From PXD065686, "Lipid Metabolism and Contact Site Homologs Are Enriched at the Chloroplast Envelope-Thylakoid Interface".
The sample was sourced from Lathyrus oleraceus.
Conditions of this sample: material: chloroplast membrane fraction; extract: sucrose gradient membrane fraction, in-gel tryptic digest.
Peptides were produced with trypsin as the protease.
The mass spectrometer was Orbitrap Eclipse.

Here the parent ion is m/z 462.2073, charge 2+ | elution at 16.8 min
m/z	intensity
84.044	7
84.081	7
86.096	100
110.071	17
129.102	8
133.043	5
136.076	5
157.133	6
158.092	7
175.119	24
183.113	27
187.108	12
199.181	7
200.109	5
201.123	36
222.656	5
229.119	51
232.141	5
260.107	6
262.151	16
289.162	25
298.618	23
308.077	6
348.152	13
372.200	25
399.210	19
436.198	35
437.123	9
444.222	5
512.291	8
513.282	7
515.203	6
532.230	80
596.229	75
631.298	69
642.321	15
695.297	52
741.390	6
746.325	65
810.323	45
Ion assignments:
86.096  immonium L/I
133.043  immonium C(cam)
158.092  y1-NH3
175.119  y1
201.123  a2
229.119  b2
232.141  y2
260.107  int(VC(cam))
289.162  y3
298.618  y5++
348.152  y6++
372.200  y4-CH4SO
436.198  y4
532.230  y5-CH4SO
596.229  y5
631.298  y6-CH4SO
695.297  y6
746.325  y7-CH4SO
810.323  y7
Interpretation: LDVC(cam)M(ox)GGR
Chance of being right: 0.99
Molecular formula: C35H62N12O13S2; Explained intensity: 78%; Precursor neutral mass: 922.400 Da; Order not fixed by the main ion series: none